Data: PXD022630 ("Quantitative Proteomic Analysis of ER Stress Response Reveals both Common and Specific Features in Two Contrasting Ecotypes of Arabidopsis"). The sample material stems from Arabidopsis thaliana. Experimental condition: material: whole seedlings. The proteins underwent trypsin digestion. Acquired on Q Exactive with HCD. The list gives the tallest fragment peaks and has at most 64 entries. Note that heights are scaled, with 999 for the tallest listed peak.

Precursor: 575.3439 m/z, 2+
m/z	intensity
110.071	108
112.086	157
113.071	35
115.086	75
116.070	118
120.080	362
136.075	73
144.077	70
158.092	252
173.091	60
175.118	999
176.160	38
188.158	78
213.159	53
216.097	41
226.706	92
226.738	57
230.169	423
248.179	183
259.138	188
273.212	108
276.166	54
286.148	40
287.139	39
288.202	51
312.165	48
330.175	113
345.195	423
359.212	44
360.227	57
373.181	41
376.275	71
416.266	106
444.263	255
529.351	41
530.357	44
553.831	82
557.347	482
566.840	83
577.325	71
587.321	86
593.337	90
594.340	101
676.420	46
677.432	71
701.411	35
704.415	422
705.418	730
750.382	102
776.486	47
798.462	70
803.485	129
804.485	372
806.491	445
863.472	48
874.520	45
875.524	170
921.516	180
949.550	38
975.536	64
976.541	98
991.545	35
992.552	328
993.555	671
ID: (tmt)-DVIFVATR (0.99)
Mods: a TMT 6/10/11-plex tag on the N-terminus
Molecular formula: C50[13C]4H89N12[15N]O14
Precursor mass error: -2.1 ppm
Matched intensity: 47%
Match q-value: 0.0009
Order not shown by the fragments: none
Annotation: 175.118 -> y1, 276.166 -> y2, 593.337 -> y5, 345.195 -> b1, 444.263 -> b2, 557.347 -> b3, 704.415 -> b4, 803.485 -> b5, 874.520 -> b6, 158.092 -> y1-NH3, 259.138 -> y2-NH3, 330.175 -> y3-NH3, 416.266 -> a2, 529.351 -> a3, 676.420 -> a4, 173.091 -> int(AT), 213.159 -> int(VI), 360.227 -> int(VIF), 112.086 -> immonium R-NH3, 120.080 -> immonium F, 230.169 -> whole tag